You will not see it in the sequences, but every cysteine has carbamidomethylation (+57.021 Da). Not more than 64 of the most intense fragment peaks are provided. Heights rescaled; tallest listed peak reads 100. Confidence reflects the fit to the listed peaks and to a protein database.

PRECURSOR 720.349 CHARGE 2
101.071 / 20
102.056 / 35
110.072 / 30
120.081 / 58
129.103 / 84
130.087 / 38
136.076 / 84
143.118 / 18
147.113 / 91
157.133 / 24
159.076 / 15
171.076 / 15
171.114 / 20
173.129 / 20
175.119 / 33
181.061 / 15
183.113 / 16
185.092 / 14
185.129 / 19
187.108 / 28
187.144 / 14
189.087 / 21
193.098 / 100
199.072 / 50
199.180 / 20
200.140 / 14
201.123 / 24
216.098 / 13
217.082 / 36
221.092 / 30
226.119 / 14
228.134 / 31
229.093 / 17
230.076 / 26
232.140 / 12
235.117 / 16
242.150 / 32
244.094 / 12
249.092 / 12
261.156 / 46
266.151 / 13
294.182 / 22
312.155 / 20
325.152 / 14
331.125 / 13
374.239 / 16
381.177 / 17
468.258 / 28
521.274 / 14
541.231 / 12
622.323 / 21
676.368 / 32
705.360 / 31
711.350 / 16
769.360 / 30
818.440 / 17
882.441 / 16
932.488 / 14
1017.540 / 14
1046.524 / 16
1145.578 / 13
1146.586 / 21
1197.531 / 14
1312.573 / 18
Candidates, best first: {"ESLNNLM(ox)TM(ox)LNK": 0.99}
Monoisotopic mass: 1438.6796 Da | Backbone bonds with an ion: 8 of 11 | Source protein: Myosin-4 (unc-54, P02566) | Position in protein: 660-671 | Observed mass: 1438.683 Da
Fragment matches: {"a1": 102.06, "y1-H2O": 129.10, "y1-NH3": 130.09, "y1": 147.11, "a2": 189.09, "b2-H2O": 199.07, "b2": 217.08, "y2": 261.16, "b3-H2O": 312.16, "y3": 374.24, "y4": 521.27, "b5-NH3": 541.23, "y5": 622.32, "y6-CH4SO": 705.36, "y6": 769.36, "y7-CH4SO": 818.44, "y7": 882.44, "y8-CH4SO": 932.49, "y9-CH4SO": 1046.52}

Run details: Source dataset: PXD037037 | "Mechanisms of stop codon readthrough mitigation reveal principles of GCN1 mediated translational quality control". The study covers Caenorhabditis elegans and Homo sapiens. Proteins were digested with trypsin. Spectra were recorded on Q Exactive HF using HCD fragmentation.